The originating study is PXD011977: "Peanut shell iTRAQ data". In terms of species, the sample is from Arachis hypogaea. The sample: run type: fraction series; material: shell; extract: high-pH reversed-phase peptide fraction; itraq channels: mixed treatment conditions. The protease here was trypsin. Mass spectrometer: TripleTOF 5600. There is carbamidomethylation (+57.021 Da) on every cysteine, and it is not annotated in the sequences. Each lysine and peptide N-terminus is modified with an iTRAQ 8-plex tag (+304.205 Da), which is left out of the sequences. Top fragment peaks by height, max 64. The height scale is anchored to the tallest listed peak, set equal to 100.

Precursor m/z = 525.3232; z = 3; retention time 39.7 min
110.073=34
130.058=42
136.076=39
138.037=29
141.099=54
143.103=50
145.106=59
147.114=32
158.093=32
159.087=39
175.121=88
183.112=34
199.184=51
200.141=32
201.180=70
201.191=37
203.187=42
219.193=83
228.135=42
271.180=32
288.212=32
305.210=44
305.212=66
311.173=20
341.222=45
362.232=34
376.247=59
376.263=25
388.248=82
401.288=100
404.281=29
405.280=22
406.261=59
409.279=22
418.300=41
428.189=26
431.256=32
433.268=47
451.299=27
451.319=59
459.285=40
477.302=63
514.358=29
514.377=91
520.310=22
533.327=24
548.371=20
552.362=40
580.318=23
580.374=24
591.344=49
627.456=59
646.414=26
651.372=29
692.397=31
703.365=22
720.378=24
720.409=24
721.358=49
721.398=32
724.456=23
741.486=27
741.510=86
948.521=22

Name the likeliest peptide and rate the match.
TANELNLLILR
Match confidence: 0.99

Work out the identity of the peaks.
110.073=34 unassigned
130.058=42 unassigned
136.076=39 unassigned
138.037=29 unassigned
141.099=54 unassigned
143.103=50 unassigned
145.106=59 unassigned
147.114=32 unassigned
158.093=32 y1-17
159.087=39 unassigned
175.121=88 y1
183.112=34 unassigned
199.184=51 unassigned
200.141=32 unassigned
201.180=70 unassigned
201.191=37 unassigned
203.187=42 unassigned
219.193=83 unassigned
228.135=42 unassigned
271.180=32 y2-17
288.212=32 unassigned
305.210=44 unassigned
305.212=66 whole tag
311.173=20 unassigned
341.222=45 internal LNL
362.232=34 unassigned
376.247=59 unassigned
376.263=25 unassigned
388.248=82 unassigned
401.288=100 y3
404.281=29 unassigned
405.280=22 unassigned
406.261=59 b1
409.279=22 unassigned
418.300=41 unassigned
428.189=26 unassigned
431.256=32 unassigned
433.268=47 unassigned
451.299=27 unassigned
451.319=59 unassigned
459.285=40 b2-18
477.302=63 b2
514.358=29 unassigned
514.377=91 y4
520.310=22 unassigned
533.327=24 unassigned
548.371=20 unassigned
552.362=40 unassigned
580.318=23 unassigned
580.374=24 unassigned
591.344=49 b3
627.456=59 y5
646.414=26 unassigned
651.372=29 unassigned
692.397=31 a4
703.365=22 b4-17
720.378=24 b4
720.409=24 unassigned
721.358=49 unassigned
721.398=32 unassigned
724.456=23 unassigned
741.486=27 unassigned
741.510=86 y6
948.521=22 unassigned

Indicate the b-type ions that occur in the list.
b1, b2, b3 and b4.

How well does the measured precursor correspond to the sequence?
-1.8 ppm, based on a calculated m/z of 525.3241.

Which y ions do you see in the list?
y1, y3, y4, y5 and y6.